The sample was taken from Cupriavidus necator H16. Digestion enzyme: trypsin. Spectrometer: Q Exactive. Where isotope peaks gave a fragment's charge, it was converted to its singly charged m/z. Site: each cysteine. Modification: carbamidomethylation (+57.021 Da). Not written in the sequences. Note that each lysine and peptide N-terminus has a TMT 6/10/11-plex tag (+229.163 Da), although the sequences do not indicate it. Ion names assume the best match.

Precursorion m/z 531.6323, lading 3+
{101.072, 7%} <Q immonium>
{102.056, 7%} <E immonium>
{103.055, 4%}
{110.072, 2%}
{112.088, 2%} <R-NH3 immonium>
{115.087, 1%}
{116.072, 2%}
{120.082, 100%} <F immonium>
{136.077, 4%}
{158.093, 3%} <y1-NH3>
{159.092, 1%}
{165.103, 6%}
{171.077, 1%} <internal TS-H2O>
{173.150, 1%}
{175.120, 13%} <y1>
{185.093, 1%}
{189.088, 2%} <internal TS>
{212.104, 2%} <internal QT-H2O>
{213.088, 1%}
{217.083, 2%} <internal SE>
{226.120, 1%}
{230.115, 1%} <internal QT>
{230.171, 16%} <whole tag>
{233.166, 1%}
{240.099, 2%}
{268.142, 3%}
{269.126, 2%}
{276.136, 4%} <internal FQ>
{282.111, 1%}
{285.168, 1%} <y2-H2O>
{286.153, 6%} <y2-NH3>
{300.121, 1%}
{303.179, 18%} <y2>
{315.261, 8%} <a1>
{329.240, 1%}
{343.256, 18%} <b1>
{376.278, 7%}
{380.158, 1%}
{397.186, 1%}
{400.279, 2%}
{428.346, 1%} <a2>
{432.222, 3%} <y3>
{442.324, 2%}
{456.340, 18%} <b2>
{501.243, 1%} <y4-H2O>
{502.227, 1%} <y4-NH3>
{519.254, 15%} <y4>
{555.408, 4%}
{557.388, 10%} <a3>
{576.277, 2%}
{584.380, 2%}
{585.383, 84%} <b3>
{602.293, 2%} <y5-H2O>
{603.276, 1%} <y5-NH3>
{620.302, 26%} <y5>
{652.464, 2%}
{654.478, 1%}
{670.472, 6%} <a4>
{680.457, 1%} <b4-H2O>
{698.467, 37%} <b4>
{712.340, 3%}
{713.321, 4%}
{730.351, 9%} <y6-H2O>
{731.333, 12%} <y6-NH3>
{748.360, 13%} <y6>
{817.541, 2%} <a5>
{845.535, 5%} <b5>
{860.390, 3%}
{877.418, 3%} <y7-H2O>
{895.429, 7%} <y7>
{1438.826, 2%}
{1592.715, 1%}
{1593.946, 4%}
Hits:
  ILEIFQTSEQR [99%]
Mods: only the fixed ones
Molecular formula: C68[13C]4H118N17[15N]O22
Calculated mass: 1591.8773 Da
Error: -1.4 ppm
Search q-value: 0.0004
Organism: Cupriavidus necator